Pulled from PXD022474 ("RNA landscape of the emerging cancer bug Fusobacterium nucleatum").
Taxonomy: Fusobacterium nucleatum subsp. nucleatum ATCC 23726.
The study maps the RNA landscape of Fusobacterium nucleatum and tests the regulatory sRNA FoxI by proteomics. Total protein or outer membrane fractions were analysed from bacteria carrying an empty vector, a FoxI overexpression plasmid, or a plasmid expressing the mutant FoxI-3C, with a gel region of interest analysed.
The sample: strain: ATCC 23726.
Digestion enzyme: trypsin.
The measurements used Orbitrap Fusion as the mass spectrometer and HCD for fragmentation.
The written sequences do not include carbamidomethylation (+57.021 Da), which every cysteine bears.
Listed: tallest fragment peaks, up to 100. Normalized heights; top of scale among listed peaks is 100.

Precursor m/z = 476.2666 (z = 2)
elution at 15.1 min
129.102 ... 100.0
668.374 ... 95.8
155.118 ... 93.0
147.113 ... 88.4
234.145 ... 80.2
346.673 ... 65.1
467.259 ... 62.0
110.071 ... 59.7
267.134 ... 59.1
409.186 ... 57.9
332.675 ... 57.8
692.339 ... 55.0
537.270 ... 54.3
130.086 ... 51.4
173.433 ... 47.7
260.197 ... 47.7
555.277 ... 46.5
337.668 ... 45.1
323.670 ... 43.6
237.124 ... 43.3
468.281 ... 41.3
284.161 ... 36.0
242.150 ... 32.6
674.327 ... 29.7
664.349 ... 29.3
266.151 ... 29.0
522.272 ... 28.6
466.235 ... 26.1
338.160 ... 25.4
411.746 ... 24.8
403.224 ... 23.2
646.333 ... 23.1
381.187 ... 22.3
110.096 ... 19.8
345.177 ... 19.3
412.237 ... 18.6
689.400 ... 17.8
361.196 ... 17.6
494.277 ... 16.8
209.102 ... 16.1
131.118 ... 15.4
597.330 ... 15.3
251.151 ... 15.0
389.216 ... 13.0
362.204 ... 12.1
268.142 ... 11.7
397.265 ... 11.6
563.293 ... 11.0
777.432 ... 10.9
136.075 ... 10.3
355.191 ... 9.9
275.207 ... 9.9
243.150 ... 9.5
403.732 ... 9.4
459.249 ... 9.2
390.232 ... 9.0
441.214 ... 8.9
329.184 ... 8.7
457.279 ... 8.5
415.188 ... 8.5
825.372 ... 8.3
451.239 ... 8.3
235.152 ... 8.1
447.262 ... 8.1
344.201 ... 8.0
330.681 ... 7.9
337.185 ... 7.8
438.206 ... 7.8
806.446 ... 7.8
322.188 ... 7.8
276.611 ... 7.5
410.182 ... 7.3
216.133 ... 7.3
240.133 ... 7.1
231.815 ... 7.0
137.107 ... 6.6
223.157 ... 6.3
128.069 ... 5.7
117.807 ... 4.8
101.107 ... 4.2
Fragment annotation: {"147.11": "y_1", "260.20": "y_2", "597.33": "y_5", "668.37": "y_6", "284.16": "b_2", "355.19": "b_3", "555.28": "b_5", "692.34": "b_6", "346.67": "b_6(2+)", "129.10": "y_1-H2O", "130.09": "y_1-NH3", "266.15": "b_2-H2O", "267.13": "b_2-NH3", "337.19": "b_3-H2O", "466.24": "b_4-H2O", "537.27": "b_5-H2O", "674.33": "b_6-H2O", "337.67": "b_6-H2O(2+)", "338.16": "b_6-NH3(2+)", "128.07": "a_1", "467.26": "precursor-H2O(2+)", "209.10": "int. AH", "223.16": "int. HI-CO", "251.15": "int. HI", "322.19": "int. AHI", "329.18": "int. KAE", "409.19": "int. AEAH", "101.11": "immonium K", "110.07": "immonium H"}
Proposed peptide: [Delta:H(2)C(2)]-EKAEAHIK, probability 85%
Modified residues: an acetaldehyde adduct on the N-terminus | Error: +0.1 ppm | Protein's organism: Fusobacterium nucleatum | Order not fixed by the main ion series: E1-K2, E4-A5